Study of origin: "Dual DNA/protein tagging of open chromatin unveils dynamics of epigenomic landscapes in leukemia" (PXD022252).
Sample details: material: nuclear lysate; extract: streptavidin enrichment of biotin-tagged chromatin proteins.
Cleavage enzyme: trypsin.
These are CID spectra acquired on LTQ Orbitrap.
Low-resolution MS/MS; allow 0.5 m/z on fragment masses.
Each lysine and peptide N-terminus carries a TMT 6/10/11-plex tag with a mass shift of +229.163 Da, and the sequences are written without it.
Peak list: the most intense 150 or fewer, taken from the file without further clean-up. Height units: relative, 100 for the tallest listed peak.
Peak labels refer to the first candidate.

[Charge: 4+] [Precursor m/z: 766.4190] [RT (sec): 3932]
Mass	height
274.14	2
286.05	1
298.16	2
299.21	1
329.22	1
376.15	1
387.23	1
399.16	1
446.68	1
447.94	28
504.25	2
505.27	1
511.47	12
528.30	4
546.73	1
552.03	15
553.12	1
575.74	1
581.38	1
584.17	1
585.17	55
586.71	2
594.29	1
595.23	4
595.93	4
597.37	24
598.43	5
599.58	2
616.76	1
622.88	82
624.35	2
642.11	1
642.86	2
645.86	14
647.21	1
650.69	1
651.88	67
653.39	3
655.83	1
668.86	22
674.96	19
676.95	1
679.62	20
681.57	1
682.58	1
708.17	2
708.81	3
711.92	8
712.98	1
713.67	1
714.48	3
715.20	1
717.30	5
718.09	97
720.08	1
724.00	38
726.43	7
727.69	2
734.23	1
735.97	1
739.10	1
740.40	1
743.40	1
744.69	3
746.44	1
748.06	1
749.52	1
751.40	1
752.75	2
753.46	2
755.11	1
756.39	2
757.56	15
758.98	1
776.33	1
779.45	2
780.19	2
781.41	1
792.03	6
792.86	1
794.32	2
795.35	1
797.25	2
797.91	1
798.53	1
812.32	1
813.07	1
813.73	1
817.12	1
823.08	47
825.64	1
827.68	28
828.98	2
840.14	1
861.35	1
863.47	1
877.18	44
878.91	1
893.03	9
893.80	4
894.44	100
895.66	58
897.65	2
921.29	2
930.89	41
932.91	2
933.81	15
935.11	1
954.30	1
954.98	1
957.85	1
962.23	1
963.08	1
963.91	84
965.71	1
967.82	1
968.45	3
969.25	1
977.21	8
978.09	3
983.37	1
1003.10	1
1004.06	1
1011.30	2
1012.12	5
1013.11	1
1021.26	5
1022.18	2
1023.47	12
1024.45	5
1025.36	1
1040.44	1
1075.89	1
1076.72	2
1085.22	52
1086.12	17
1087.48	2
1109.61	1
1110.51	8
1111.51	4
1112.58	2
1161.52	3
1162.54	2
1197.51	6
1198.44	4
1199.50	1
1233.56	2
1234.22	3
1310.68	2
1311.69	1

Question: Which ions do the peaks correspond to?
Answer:
274.14	y2
597.37	y5
726.43	y6
894.44	y8
447.94	y8(2+)
1023.47	y9
1110.51	y10
1197.51	y11
511.47	b6(2+)
595.23	b8(2+)
679.62	b10(2+)
792.03	b13(2+)
827.68	b14(2+)
552.03	b14(3+)
877.18	b15(2+)
585.17	b15(3+)
933.81	b16(2+)
622.88	b16(3+)
977.21	b17(2+)
651.88	b17(3+)
1085.22	b19(2+)
724.00	b19(3+)
1233.56	b22(2+)
823.08	b22(3+)
893.03	b24(3+)
930.89	b25(3+)
1161.52	a8
674.96	b18-H2O(3+) or b18-NH3(3+)
963.91	b26(3+) or y20-H2O(2+)
598.43	y5+i
1024.45	y9+i
1111.51	y10+i
1198.44	y11+i

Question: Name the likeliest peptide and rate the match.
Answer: HHQFLEPAPAPGAAVLSSEPAEPLLVR
Probability: 0.99
Other candidates: none close

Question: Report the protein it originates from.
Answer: Centromere protein T (CENPT, Q96BT3), residues 413 to 439.

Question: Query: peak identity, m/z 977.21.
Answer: Peak at m/z 977.21, assigned b17(2+): the first 17 residues (HHQFLEPAPAPGAAVLS), charge 2+.

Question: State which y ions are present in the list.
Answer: y2, y5, y6, y8, y9, y10 and y11.